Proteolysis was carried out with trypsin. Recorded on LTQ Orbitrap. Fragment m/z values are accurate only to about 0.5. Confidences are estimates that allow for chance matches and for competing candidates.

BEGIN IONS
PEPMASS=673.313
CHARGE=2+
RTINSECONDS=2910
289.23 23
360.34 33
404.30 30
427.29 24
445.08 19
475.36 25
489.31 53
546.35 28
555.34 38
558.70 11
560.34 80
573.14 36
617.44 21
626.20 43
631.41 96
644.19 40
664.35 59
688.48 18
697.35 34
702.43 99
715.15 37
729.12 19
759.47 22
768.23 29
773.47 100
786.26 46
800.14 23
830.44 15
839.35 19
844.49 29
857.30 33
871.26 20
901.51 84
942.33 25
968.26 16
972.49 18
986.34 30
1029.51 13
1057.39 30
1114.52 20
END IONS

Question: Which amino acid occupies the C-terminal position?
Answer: R (arginine).

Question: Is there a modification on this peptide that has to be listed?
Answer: No, none to report.

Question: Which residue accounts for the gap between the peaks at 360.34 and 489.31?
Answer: The residue mass of glutamate (E) is 129.04, which matches the gap of 128.97.

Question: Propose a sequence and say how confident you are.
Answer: GGDSGAGAAAAAEAGGR
Chance of being right: 99%

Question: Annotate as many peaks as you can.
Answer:
mz,ion
289.23,y3
360.34,y4
489.31,y5
560.34,y6
631.41,y7
702.43,y8
773.47,y9
844.49,y10
901.51,y11
972.49,y12
1029.51,y13
558.70,y14²⁺
445.08,b6
573.14,b8
644.19,b9
715.15,b10
786.26,b11
857.30,b12
986.34,b13
1057.39,b14
1114.52,b15
427.29,b6-H2O
555.34,b8-H2O
697.35,b10-H2O
839.35,b12-H2O
664.35,precursor-H2O²⁺

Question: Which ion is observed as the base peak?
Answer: The signal at m/z 773.47 is annotated y9: the last 9 residues (AAAAEAGGR), charge 1+.

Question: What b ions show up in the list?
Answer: b6, b8, b9, b10, b11, b12, b13, b14 and b15.

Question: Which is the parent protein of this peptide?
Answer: Major ampullate spidroin 3B variant 3 (MaSp3B3, A0A8X6WIM3), residues 1308 to 1324.